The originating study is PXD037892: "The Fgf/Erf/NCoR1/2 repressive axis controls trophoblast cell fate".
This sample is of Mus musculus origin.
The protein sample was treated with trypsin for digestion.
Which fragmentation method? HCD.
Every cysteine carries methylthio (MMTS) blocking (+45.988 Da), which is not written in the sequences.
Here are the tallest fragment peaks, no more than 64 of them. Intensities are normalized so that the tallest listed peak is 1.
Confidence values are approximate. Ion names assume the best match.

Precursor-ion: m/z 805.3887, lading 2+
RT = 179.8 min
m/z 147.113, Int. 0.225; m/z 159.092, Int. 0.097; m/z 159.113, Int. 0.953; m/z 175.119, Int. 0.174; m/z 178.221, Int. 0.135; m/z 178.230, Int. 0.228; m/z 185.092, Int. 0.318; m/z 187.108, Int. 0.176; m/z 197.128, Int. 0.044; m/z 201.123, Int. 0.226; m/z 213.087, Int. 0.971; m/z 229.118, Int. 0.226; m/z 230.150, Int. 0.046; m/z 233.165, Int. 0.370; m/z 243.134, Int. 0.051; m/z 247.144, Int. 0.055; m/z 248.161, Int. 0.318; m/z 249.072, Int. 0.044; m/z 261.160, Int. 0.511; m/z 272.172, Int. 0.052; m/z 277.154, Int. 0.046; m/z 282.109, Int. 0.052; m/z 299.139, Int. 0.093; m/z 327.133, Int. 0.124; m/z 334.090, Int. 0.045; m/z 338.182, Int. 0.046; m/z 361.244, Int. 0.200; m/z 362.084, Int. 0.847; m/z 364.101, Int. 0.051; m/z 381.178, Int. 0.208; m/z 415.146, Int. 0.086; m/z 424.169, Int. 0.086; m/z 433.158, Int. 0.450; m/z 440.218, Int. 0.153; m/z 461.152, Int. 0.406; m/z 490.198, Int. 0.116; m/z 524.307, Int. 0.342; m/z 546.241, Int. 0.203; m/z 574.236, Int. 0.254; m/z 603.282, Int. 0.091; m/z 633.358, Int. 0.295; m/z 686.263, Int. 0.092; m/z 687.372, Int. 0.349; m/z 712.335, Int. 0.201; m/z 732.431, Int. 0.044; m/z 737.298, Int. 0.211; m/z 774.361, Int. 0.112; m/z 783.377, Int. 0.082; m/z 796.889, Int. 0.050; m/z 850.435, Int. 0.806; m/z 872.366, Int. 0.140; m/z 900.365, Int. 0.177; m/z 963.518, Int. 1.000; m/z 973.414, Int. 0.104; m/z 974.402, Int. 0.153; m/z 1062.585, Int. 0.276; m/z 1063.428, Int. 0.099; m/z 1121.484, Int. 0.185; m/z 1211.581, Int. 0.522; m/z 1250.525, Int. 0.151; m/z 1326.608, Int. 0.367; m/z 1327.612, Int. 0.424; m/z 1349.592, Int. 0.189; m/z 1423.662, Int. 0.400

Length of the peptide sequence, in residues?
13 residues long.

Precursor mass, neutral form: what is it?
With 1.00728 as the proton mass, (m/z − 1.00728) × 2 = 1608.763 Da.

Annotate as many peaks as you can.
147.113 (y1+ +K) | 248.161 (y2+ +T) | 361.244 (y3+ +L) | 524.307 (y4+ +Y) | 687.372 (y5+ +Y) | 850.435 (y6+ +Y) | 963.518 (y7+ +L) | 1062.585 (y8+ +V) | 1211.581 (y9+ +C) | 1326.608 (y10+ +D) | 1423.662 (y11+ +P) | 712.335 (y11++) | 187.108 (b2+ +SV) | 230.150 (y2-H2O+) | 381.178 (b4-H2O+) | 159.113 (a2+) | 185.092 (internal PD-CO) | 197.128 (internal VP) | 213.087 (internal PD) | 249.072 (internal CV) | 277.154 (internal LY) | 299.139 (internal YY-CO) | 327.133 (internal YY) | 362.084 (internal PDC) | 364.101 (internal DCV) | 440.218 (internal LYY) | 461.152 (internal VPDC) | 490.198 (internal YYY) | 574.236 (internal PDCVL) | 603.282 (internal LYYY) | 737.298 (internal PDCVLY) | 1327.612 (y10+ M+1)

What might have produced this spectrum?
SVPDCVLYYYLTK, confident, 99%

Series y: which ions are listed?
y1, y2, y3, y4, y5, y6, y7, y8, y9, y10 and y11.

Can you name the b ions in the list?
b2.